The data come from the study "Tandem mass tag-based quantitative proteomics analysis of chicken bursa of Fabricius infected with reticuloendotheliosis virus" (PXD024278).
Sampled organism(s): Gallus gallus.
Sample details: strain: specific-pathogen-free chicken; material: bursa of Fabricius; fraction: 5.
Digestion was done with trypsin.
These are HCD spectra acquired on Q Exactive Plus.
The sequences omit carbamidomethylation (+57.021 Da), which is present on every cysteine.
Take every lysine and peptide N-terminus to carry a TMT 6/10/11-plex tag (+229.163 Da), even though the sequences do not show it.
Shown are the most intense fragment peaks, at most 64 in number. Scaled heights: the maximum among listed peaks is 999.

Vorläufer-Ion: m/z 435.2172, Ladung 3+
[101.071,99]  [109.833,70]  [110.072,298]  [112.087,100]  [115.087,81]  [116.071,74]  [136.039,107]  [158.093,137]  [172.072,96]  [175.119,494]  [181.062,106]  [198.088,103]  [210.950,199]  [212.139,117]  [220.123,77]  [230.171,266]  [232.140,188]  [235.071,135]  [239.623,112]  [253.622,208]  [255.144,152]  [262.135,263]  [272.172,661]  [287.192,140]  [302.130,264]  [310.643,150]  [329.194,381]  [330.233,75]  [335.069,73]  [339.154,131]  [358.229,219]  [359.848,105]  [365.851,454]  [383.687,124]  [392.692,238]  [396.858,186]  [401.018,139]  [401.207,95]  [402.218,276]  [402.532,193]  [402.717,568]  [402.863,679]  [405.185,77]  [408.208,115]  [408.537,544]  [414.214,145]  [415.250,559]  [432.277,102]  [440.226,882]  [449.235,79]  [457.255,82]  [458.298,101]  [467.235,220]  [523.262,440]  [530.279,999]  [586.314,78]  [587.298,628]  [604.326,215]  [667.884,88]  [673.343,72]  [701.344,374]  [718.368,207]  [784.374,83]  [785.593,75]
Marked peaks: 175.119: y1, 272.172: y2, 329.194: y3, 457.255: y4, 287.192: b1, 358.229: b2, 415.250: b3, 586.314: b5, 158.093: y1-NH3, 255.144: y2-NH3, 440.226: y4-NH3, 330.233: a2, 101.071: immonium Q, 112.087: immonium R-NH3, 230.171: cleaved tag
Putative IDs:
* GAGNGNM(ox)QGPR | 0.99
Mods: oxidation on M7
Mass error: -0.3 ppm
Share of listed intensity explained: 29%
Backbone bonds with an ion: 8 of 10
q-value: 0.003
Precursor neutral mass: 1302.630 Da
Residues whose order the peaks leave open: N4-G5, N6-M7